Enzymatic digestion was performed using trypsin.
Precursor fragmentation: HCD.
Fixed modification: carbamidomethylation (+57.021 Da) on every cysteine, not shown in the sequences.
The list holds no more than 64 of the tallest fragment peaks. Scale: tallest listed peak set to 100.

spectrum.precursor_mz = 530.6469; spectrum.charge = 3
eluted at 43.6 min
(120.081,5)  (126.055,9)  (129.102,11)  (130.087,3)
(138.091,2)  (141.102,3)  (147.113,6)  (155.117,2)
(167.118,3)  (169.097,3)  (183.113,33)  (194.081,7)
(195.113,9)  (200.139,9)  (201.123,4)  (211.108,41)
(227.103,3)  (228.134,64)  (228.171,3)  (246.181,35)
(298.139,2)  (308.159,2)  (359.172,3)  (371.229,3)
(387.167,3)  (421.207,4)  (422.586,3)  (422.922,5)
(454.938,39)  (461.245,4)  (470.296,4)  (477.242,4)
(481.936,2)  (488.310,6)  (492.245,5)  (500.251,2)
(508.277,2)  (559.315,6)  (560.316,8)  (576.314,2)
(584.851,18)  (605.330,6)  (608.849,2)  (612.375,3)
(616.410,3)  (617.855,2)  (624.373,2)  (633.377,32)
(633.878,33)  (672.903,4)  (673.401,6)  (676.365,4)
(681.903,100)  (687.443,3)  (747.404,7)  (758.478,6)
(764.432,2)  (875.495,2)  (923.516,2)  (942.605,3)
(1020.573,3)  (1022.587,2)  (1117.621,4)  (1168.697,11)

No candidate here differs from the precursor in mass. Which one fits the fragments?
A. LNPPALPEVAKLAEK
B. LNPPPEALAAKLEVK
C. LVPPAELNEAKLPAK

Pick B, LNPPPEALAAKLEVK. For the b and y ions, the match counts are 7 for A, 11 for B and 1 for C.

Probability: 99%
Assignments: 147.113 = y1+ | 246.181 = y2+ | 488.310 = y4+ | 687.443 = y6+ | 758.478 = y7+ | 942.605 = y9+ | 1168.697 = y11+ | 584.851 = y11++ | 633.377 = y12++ | 422.586 = y12+++ | 681.903 = y13++ | 454.938 = y13+++ | 228.134 = b2+ | 129.102 = y1-H2O+ | 130.087 = y1-NH3+ | 228.171 = y2-H2O+ | 470.296 = y4-H2O+ | 371.229 = y7-NH3++ | 624.373 = y12-H2O++ | 672.903 = y13-H2O++ | 211.108 = b2-NH3+ | 308.159 = b3-NH3+ | 200.139 = a2+ | 167.118 = internal PP-CO | 195.113 = internal PP | 227.103 = internal PE | 298.139 = internal PEA | 421.207 = internal PPPE | 492.245 = internal PPPEA | 508.277 = internal PPEAL | 605.330 = internal PPPEAL | 633.878 = y12++ 13C | 673.401 = y13-H2O++ 13C